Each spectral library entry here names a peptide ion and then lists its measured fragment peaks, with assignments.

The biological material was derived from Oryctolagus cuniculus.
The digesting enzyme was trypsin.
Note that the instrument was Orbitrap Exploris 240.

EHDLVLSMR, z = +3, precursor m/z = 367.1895
110.071: 22 [imm H]
120.081: 100
129.102: 60
130.066: 19
130.086: 36
131.118: 36
136.075: 19
147.113: 68
157.134: 13
158.092: 16 [y1-NH3]
175.119: 53 [y1]
185.166: 12
213.159: 18
214.119: 16
219.150: 12
233.165: 44
242.150: 25
249.098: 18 [b2-H2O]
257.091: 14
267.109: 27 [b2]
278.153: 35
294.182: 13
299.207: 16
306.159: 13 [y2]
327.637: 15
328.134: 15
361.188: 13 [precursor-H2O^3]
364.125: 51 [b3-H2O]
374.240: 43
382.136: 71 [b3]
393.192: 71 [y3]
394.188: 17
458.308: 21
473.309: 58
490.307: 18
495.221: 38 [b4]
506.277: 50 [y4]
601.342: 21
618.367: 13
620.376: 65
Probability correct: 99%

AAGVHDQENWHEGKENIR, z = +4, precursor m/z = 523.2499
110.071: 100 [imm H]
115.087: 41 [a2]
129.102: 59
130.086: 9
136.076: 65
143.081: 17 [b2]
145.097: 8
147.113: 16
159.091: 17 [imm W]
173.092: 11
175.119: 17 [y1]
199.072: 6
226.119: 9
233.094: 7
251.104: 8
253.094: 12 [HD internal]
279.097: 6
294.152: 8
330.113: 6
365.190: 7
394.126: 6
402.248: 7 [y3]
491.755: 18 [y8^2]
507.258: 7
531.290: 10 [y4]
597.944: 22 [y14^3]
610.354: 7
650.306: 9
673.656: 10 [y17^3]
705.326: 12
716.404: 35 [y6]
762.358: 7
769.322: 10
820.350: 20
827.881: 15 [y13^2]
845.448: 35 [y7]
849.493: 13
884.355: 11
896.415: 6 [y14^2]
982.505: 13 [y8]
Probability correct: 99%

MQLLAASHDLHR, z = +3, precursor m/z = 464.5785
110.071: 51 [imm H]
112.087: 10 [imm R-NH3]
115.087: 10
120.081: 28
129.102: 43
130.086: 20
136.076: 100
147.113: 29
149.074: 21
155.081: 10
158.092: 16 [y1-NH3]
169.134: 9
175.119: 81 [y1]
197.129: 15
199.180: 15
227.176: 11
260.107: 16 [b2]
288.203: 39
339.175: 12 [y5^2]
399.235: 12
417.246: 16
425.263: 16 [y3]
437.169: 11
453.731: 15 [y8^2]
473.160: 12
478.214: 12
510.272: 11 [y9^2]
528.276: 12
540.289: 15 [y4]
545.306: 12
617.328: 16
627.352: 9
641.366: 13
658.312: 9
660.332: 9
662.385: 12
677.345: 11 [y5]
764.382: 20 [y6]
835.416: 17 [y7]
906.455: 26 [y8]
Probability correct: 99%